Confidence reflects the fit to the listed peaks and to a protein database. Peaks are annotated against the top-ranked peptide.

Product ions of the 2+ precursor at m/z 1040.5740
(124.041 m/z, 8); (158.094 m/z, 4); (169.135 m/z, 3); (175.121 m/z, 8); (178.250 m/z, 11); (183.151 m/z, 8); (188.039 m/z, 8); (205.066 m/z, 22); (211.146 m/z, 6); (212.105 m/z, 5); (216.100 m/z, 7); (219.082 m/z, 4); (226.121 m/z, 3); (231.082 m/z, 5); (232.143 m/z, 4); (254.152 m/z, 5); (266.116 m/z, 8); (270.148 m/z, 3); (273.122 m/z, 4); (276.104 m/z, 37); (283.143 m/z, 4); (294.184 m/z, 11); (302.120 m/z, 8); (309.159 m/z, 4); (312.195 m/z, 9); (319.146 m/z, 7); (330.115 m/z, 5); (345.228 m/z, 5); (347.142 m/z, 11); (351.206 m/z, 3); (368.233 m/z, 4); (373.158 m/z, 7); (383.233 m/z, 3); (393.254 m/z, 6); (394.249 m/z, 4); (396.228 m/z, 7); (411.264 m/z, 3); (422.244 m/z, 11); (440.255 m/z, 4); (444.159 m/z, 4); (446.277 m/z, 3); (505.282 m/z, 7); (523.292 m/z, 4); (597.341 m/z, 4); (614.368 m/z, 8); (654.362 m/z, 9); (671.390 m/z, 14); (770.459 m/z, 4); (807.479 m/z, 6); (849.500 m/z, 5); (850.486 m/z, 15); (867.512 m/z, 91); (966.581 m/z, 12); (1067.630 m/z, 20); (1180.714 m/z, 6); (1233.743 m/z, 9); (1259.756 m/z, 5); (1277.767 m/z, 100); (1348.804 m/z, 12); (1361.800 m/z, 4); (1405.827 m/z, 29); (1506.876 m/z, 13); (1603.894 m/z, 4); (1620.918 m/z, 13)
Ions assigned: 158.094 y1-NH3 | 175.121 y1 | 183.151 int PI-CO | 205.066 b2 | 211.146 int PI | 212.105 b3-CH4SO | 216.100 int NT | 219.082 int M(+15.99)A | 226.121 int GAP | 232.143 y2 | 254.152 int PVG | 270.148 int PAT | 273.122 int NTG | 276.104 b3 | 283.143 b4-CH4SO | 294.184 int PIT-H2O | 312.195 int PIT | 319.146 a4 | 345.228 y3 | 347.142 b4 | 351.206 int PVGP | 383.233 int APIT | 396.228 b5-CH4SO | 411.264 int PITV | 422.244 int PVGPA | 440.255 int PATLG | 446.277 y4 | 523.292 int PVGPAT | 597.341 y6-NH3 | 614.368 y6 | 654.362 y7-NH3 | 671.390 y7 | 770.459 y8 | 849.500 y9-H2O | 850.486 y9-NH3 | 867.512 y9 | 966.581 y10 | 1067.630 y11 | 1180.714 y12 | 1259.756 y13-H2O | 1277.767 y13 | 1348.804 y14 | 1405.827 y15 | 1506.876 y16 | 1603.894 y17-NH3 | 1620.918 y17
Match: GM(+15.99)AALNTGAPITVPVGPATLGR
Probability correct: 99%
Other possibilities: none found
Mods: oxidation on M2; Chemical formula: C90H154N26O28S; Precursor error: +9.0 ppm; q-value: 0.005; Protein match: ATP synthase subunit beta (atpD, B8FZ34); Species: Desulfitobacterium hafniense; Precursor neutral mass: 2079.133 Da; Order not fixed by the main ion series: G1-M2, P17-A18

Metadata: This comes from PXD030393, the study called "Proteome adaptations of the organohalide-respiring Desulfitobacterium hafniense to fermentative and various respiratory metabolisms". Derived from Desulfitobacterium hafniense DCB-2. The sample: strain: DCB-2; material: cells; extract: OFF-Gel peptide fraction; fraction: 12. Peptides were generated by digestion with trypsin. The instrument in this experiment was Orbitrap Fusion Lumos; ions were fragmented by HCD.